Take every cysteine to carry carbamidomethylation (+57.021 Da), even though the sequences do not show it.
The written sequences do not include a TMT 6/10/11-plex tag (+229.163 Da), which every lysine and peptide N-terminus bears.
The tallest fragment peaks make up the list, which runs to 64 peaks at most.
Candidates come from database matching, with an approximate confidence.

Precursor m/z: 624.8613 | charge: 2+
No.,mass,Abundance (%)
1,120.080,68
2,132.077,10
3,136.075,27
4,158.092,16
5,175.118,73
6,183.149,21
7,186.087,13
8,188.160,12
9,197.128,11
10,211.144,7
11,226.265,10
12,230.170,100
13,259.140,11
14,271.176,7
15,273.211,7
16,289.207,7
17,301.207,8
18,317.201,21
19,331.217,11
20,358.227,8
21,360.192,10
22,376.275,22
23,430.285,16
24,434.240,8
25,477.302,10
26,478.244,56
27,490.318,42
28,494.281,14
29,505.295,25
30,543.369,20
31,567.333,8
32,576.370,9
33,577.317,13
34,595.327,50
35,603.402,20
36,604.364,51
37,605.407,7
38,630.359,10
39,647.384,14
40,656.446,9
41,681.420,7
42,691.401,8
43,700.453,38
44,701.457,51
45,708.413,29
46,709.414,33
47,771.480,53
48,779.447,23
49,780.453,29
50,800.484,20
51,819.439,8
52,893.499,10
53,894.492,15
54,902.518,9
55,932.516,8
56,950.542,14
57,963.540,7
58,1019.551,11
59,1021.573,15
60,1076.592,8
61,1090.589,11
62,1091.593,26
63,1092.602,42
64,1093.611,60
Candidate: SILLDMATR (high, 99%)
Elemental formula: C51[13C]4H98N13[15N]O16S | Calculated monoisotopic mass: 1247.7110 Da | Precursor error: -2.4 ppm | Order not shown by the fragments: A7-T8
Peak labels: 158.092 = y1-NH3; 175.118 = y1; 230.170 = whole tag; 259.140 = y2-NH3; 289.207 = a1; 317.201 = b1; 430.285 = b2; 478.244 = y4; 543.369 = b3; 656.446 = b4; 771.480 = b5; 819.439 = y7; 902.518 = b6; 932.516 = y8

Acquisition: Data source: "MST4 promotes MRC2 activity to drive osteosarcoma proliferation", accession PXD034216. The biological material was derived from Homo sapiens. The protease here was trypsin. Instrument used: Orbitrap Fusion. Fragmentation used: HCD.